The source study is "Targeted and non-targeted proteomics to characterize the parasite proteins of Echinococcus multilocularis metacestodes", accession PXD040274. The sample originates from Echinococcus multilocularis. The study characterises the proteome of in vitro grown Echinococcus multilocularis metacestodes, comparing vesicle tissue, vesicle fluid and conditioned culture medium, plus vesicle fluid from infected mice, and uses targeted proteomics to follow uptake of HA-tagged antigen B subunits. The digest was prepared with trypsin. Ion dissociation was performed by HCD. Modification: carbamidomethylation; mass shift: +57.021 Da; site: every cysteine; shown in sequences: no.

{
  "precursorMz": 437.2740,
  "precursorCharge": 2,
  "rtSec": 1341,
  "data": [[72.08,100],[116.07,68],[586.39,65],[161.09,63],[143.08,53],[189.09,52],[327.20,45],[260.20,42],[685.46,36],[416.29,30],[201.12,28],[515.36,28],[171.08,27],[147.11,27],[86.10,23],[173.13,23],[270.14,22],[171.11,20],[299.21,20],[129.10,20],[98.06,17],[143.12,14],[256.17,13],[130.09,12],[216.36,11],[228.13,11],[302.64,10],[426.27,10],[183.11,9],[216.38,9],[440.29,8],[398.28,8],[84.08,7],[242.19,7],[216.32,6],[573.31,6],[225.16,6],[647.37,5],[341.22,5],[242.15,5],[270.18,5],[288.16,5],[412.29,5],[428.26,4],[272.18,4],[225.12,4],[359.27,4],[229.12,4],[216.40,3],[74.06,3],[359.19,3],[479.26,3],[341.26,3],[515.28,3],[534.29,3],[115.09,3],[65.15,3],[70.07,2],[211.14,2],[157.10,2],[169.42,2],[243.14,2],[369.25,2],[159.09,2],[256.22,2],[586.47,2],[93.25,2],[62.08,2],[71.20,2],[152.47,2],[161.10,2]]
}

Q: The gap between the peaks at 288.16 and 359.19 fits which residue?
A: The difference is 71.03, which corresponds to alanine (A), residue mass 71.04.

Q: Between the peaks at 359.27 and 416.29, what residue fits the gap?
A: gap=57.02; residue=glycine (G); residue mass=57.02

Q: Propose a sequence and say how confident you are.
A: STVAVGVIK
Probability correct: 99%

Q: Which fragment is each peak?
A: 72.08 [imm(V)] | 74.06 [imm(T)] | 84.08 [imm(K-NH3)] | 86.10 [imm(L/I)] | 129.10 [y1-H2O] | 130.09 [y1-NH3] | 143.12 [int VA-CO] | 147.11 [y1] | 157.10 [int VG] | 161.09 [a2] | 171.08 [b2-H2O] | 171.11 [int VA] | 173.13 [int TV-CO] | 183.11 [int TV-H2O] | 189.09 [b2] | 201.12 [int TV] | 228.13 [int AVG] | 242.19 [y2-H2O] | 256.17 [int VGV] | 260.20 [y2] | 270.14 [b3-H2O] | 270.18 [int VAV] | 288.16 [b3] | 327.20 [int VAVG] | 359.19 [b4] | 359.27 [y3] | 369.25 [int VGVI] | 398.28 [y4-H2O] | 416.29 [y4] | 428.26 [precursor-H2O++] | 515.36 [y5] | 586.39 [y6] | 685.46 [y7]

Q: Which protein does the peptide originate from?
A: Elongation factor 1-alpha (EmuJ_000982200, A0A068YIV7), residues 444 to 452; the same sequence is also encoded elsewhere (other genes: 1).

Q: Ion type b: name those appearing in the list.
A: b2, b3 and b4.